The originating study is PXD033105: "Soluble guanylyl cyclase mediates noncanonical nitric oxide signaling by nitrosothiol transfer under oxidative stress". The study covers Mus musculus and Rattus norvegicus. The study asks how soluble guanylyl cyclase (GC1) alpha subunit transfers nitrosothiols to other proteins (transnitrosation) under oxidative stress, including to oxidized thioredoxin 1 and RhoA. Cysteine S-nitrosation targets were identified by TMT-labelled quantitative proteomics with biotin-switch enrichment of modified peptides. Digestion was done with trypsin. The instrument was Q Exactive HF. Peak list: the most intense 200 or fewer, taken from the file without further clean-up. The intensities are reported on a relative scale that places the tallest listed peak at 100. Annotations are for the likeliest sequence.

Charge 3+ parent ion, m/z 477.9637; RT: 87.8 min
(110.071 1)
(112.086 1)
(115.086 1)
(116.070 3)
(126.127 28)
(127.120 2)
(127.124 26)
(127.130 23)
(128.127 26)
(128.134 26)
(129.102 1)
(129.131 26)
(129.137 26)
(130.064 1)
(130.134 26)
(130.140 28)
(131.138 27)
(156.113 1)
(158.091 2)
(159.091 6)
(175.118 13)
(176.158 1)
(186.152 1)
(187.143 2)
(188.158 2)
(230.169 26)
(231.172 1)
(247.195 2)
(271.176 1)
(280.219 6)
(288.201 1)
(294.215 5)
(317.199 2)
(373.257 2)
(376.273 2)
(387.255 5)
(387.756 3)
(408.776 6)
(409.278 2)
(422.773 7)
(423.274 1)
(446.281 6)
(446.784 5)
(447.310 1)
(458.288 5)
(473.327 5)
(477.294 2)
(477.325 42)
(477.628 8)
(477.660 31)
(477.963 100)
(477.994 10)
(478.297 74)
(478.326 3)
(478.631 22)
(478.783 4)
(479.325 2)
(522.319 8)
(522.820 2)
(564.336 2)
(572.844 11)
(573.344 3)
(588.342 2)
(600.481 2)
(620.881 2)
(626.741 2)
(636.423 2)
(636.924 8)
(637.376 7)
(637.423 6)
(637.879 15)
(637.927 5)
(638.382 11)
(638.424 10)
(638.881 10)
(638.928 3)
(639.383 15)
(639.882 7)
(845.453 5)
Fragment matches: 175.118 = y1 +R, 288.201 = y2 +I, 588.342 = y5 +AQT, 845.453 = y7 +WA, 294.215 = b1++ +(tmt)-K(tmt), 387.255 = b2++ +W, 422.773 = b3++ +A, 458.288 = b4++ +A, 522.319 = b5++ +Q, 572.844 = b6++ +T, 158.091 = y1-NH3, 271.176 = y2-NH3, 564.336 = b6-NH3++, 477.963 = parent+++, 112.086 = R-NH3 immonium, 159.091 = W immonium, 230.169 = tag ion, 126.127 = reporter ion, 127.120 = reporter ion, 127.124 = reporter ion, 127.130 = reporter ion, 128.127 = reporter ion, 128.134 = reporter ion, 129.131 = reporter ion, 129.137 = reporter ion, 130.134 = reporter ion, 130.140 = reporter ion, 131.138 = reporter ion, 231.172 = tag ion isotope, 387.756 = b2++ isotope, 423.274 = b3++ isotope, 478.297 = parent+++ isotope, 478.631 = parent+++ 2nd isotope, 522.820 = b5++ isotope, 573.344 = b6++ isotope
Putative peptide: (tmt)-K(tmt)WAAQTIR (prob. 0.99)
Elemental formula: C60[13C]8H112N16[15N]2O15
Monoisotopic mass: 1430.8764 Da
Precursor error: -4.9 ppm